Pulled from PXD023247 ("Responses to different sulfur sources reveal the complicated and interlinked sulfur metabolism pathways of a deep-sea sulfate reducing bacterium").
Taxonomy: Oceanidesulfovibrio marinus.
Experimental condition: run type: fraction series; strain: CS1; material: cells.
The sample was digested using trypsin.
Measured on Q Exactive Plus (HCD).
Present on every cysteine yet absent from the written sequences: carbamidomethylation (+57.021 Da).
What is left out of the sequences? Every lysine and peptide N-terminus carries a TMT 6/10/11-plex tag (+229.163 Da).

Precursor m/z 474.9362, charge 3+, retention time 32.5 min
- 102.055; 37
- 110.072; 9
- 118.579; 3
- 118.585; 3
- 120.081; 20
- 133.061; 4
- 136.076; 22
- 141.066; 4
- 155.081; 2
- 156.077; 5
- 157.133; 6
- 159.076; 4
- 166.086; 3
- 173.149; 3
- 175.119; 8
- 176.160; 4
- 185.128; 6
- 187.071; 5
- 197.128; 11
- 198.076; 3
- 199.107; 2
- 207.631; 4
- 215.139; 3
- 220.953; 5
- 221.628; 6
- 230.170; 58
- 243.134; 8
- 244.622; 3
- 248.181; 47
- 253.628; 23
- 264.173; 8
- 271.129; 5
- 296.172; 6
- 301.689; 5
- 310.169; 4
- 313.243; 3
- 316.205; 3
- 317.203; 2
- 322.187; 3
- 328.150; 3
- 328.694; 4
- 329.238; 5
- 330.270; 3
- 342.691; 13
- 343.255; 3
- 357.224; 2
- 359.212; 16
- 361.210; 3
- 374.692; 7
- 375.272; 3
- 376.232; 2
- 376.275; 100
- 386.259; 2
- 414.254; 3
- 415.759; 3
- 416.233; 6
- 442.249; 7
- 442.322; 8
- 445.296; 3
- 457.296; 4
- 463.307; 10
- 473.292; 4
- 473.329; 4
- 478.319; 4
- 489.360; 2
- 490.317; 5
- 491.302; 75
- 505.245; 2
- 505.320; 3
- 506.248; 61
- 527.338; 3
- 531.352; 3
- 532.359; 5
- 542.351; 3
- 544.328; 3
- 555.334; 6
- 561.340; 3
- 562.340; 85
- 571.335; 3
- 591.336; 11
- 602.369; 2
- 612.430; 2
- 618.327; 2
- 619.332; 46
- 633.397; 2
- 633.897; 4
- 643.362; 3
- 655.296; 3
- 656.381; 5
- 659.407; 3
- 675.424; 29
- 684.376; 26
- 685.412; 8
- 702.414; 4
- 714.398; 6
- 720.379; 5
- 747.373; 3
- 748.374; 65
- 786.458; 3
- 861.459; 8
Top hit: EM[+15.9949]LEIADK (confident)
Formula: C56[13C]8H109N11[15N]2O20S
Mass error: +1.8 ppm
Share of listed intensity explained: 62%
From protein: Dissimilatory-type sulfite reductase subunit beta (dsrB, A0A6P1ZKV4)
Position in protein: 80-87
Observed mass: 1421.787 Da
Order taken from the database: none
Peaks accounted for: y1 = 376.275, y3 = 562.340, y2 = 491.302, b4 = 748.374, b2 = 506.248, cleaved tag = 230.170, b3 = 619.332, immonium E = 102.055, y4 = 675.424, b4-64 = 684.376, b1 = 359.212, a3 = 591.336, b5 = 861.459, int LE = 243.134, b2-64 = 442.249, b3-64 = 555.334, int IA-28 = 157.133, int IA = 185.128, a4 = 720.379, int AD = 187.071, int AD-28 = 159.076, y2-18 = 473.292, int LE-28 = 215.139, y5-18 = 786.458, y3-18 = 544.328